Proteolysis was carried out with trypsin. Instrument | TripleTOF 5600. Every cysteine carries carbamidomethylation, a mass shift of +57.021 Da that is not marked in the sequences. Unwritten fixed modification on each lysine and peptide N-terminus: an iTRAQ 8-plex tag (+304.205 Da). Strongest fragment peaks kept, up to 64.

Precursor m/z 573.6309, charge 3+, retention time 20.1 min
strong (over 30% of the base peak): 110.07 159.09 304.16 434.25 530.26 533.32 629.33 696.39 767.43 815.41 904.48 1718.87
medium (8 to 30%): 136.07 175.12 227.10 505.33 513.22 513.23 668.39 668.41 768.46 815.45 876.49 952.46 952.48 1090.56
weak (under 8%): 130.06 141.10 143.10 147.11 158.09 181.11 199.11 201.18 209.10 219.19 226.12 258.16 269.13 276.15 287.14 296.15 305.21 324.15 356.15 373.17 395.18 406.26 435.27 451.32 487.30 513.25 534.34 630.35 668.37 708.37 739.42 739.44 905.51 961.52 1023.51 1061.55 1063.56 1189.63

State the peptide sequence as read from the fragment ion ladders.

Precursor neutral mass is 1717.871 Da (m/z 573.6309, charge state 3+).

Take water plus a proton (19.018) as the start and read the y series from the C-terminus:
y1 175.12: +156.10 = R
y2 304.16: +129.04 = E
y4 530.26: +226.10 = a gap consistent with E + P
y5 629.33: +99.07 = V
y6 815.41: +186.08 = W
y7 952.46: +137.05 = H
y8 1023.51: +71.05 = A
Remaining mass between the last y ion and MH+: 695.37 = residues not identified by this step

The b ladder begins at 1.007 (a proton) and is read from the N-terminus:
b1 434.25: +433.24 = E with the terminal +304.21
b2 533.32: +99.07 = V
b3 696.39: +163.07 = Y
b4 767.43: +71.04 = A
b5 904.48: +137.05 = H
b6 1090.56: +186.08 = W
b7 1189.63: +99.07 = V

Partial sequence: EVYAHWV<226.10>ER.

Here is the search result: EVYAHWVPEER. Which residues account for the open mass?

226.10 Da is PE, whose residues add up to 226.095.
The peptide's calculated mass is 1717.873 Da.

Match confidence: 0.99
Labelled peaks: 110.07 (H immonium), 136.07 (Y immonium), 158.09 (y1-NH3), 159.09 (W immonium), 175.12 (y1), 181.11 (AH-CO internal), 209.10 (AH internal), 227.10 (PE internal), 287.14 (y2-NH3), 304.16 (y2), 324.15 (HW internal), 356.15 (PEE internal), 395.18 (AHW internal), 406.26 (a1), 434.25 (b1), 505.33 (a2), 513.23 (y4-NH3), 530.26 (y4), 533.32 (b2), 629.33 (y5), 668.39 (a3), 696.39 (b3), 708.37 (b9^2+), 767.43 (b4), 815.41 (y6), 876.49 (a5), 904.48 (b5), 952.46 (y7), 1023.51 (y8), 1090.56 (b6), 1189.63 (b7), 1718.87 (prec)